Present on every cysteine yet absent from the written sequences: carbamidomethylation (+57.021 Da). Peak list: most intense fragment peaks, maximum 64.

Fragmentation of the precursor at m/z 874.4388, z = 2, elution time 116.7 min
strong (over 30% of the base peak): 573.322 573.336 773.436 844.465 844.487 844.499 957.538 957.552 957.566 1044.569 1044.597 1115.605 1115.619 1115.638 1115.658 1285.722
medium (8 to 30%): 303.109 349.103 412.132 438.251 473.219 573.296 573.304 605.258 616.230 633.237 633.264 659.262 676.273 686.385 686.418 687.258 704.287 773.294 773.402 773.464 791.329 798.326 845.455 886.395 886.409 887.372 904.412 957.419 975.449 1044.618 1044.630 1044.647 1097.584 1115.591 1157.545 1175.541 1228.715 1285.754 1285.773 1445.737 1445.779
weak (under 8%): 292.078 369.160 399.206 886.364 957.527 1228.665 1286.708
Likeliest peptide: GNMCGIASLASLPMVAR (high)
Mods: only the fixed ones; Formula: C72H126N22O22S3; Share of listed intensity explained: 46%; Precursor neutral mass: 1746.863 Da
Peak identities:
292.078  internal MC
303.109  b3+
349.103  internal MCG
399.206  internal PMVA
573.322  y5+
605.258  a6+
616.230  b6-NH3+
633.237  b6+
687.258  b7-NH3+
704.287  b7+
773.294  b8-H2O+
773.436  y7+
791.329  b8+
844.465  y8+
886.395  b9-H2O+
887.372  b9-NH3+
904.412  b9+
957.419  b10-H2O+
957.552  y9+
975.449  b10+
1044.597  y10+
1115.619  y11+
1157.545  b12-H2O+
1175.541  b12+
1228.715  y12+
1285.722  y13+
1445.779  y14+

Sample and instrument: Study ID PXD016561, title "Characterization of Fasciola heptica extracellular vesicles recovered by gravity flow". Species: Fasciola hepatica. The enzyme used for digestion was trypsin.